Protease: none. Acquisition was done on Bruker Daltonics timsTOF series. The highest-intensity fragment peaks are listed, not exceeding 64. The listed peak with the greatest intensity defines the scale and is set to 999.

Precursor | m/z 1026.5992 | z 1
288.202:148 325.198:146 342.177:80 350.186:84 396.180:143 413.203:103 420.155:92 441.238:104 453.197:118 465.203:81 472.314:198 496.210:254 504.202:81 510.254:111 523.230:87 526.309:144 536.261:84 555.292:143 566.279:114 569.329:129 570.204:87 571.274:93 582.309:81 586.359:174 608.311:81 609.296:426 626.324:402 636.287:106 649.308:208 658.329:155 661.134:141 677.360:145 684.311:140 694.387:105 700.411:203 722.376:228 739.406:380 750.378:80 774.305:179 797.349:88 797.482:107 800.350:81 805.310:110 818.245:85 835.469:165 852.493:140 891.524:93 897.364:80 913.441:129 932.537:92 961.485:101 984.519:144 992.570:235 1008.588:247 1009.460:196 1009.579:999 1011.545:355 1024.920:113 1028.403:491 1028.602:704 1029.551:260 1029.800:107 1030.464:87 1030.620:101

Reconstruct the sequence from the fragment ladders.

Precursor (1+) at m/z 1026.5992: neutral mass 1025.592 Da.

In the y series, reading runs from the C-terminus and begins at water plus a proton (19.018):
y2 288.202: +269.184 = a gap (could be L/I + R, in either order)
y4 472.314: +184.112 = a gap (could be A + L/I, in either order)
y5 586.359: +114.045 = N
y6 700.411: +114.052 = N
Interval from the last y ion to the full peptide (MH+): 326.19 = a stretch of undetermined residues

b-ion series, N-terminus onward, starting at 1.007 (a proton):
b 441.238: +440.231 = a stretch of undetermined residues
b 555.292: +114.054 = N
b 626.324: +71.032 = A
b 739.406: +113.082 = L/I
b 852.493: +113.087 = L/I
Whole peptide (MH+, less water) minus the last b ion: 156.10 = R

Putting the steps together: [326.19 Da]NNALLR. This is not a full sequence. Leu and Ile weigh the same, so both are written L.

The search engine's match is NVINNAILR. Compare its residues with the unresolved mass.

326.19 = NVI (calculated 326.195)
Its calculated mass is 1025.598 Da, and the precursor gives 1025.592.

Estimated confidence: 0.99
Peak assignments:
  288.202 y2
  472.314 y4
  586.359 y5
  700.411 y6
  441.238 b4
  555.292 b5
  626.324 b6
  739.406 b7
  852.493 b8
  569.329 y5-NH3
  608.311 b6-H2O
  609.296 b6-NH3
  722.376 b7-NH3
  835.469 b8-NH3
  1008.588 p-H2O
  1009.579 p-NH3
  342.177 internal INN